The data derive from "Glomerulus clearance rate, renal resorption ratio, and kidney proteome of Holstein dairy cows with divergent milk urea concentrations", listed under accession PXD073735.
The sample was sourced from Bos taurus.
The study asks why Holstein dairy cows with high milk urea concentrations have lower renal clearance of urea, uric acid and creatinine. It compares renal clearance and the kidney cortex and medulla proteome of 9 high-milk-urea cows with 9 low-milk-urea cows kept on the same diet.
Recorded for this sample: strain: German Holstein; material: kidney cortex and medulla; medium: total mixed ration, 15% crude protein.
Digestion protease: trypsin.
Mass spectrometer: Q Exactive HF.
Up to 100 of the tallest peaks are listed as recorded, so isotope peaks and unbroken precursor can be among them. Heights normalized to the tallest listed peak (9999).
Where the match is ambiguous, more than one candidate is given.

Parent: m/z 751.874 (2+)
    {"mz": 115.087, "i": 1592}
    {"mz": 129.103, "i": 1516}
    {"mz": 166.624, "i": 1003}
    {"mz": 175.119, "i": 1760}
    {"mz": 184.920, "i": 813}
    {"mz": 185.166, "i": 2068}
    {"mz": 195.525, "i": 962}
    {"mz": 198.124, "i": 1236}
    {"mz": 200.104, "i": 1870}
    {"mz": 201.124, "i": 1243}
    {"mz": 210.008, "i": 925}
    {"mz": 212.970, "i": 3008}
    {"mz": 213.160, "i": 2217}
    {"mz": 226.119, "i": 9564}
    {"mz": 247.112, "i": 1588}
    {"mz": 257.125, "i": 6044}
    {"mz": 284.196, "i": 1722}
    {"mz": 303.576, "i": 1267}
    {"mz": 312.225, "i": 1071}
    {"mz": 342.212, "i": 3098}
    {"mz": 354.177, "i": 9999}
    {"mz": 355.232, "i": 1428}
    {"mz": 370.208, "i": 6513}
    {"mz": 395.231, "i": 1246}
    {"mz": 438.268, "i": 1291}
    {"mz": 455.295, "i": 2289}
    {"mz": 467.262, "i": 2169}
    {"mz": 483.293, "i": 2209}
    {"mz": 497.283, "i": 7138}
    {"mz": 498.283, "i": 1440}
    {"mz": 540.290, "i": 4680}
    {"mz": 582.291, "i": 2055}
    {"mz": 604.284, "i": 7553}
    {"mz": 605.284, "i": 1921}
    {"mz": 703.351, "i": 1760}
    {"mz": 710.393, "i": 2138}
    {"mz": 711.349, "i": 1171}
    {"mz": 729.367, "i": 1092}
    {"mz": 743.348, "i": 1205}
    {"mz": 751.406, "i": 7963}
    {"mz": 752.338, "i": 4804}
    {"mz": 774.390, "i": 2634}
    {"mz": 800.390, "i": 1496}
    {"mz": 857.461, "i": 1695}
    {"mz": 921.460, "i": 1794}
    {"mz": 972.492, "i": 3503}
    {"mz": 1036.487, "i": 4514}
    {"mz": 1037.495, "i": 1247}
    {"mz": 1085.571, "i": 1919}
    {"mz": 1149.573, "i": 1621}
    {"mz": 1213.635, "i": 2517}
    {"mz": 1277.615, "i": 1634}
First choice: PQQIDFAVPANM[+15.9949]R (very likely, 95%)
PTMs: oxidation on M12; Elemental formula: C65H103N19O20S; Calculated monoisotopic mass: 1501.7347 Da; Bond coverage: 8 of 12; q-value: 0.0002; Source protein: Persulfide dioxygenase ETHE1, mitochondrial (ETHE1, Q3T094); Protein's organism: Bos taurus; Neutral mass: 1501.733 Da; Order taken from the database: P1-Q2, P9-M12
Ion assignments: y1 at 175.119; a2 at 198.124; b2 at 226.119; int(QQ) at 257.125; b3 at 354.177; int(QQI) at 370.208; b4 at 467.262; y5-CH4SO at 540.290; b5 at 582.291; y5 at 604.284; y5+i at 605.284; y6 at 703.351; y7-CH4SO at 710.393; b6-H2O at 711.349; b6 at 729.367; p-NH3²⁺ at 743.348; y7 at 774.390; b7 at 800.390; y8-CH4SO at 857.461; y8 at 921.460; y9-CH4SO at 972.492; y9 at 1036.487; y9+i at 1037.495; y10-CH4SO at 1085.571; y10 at 1149.573; y11-CH4SO at 1213.635; y11 at 1277.615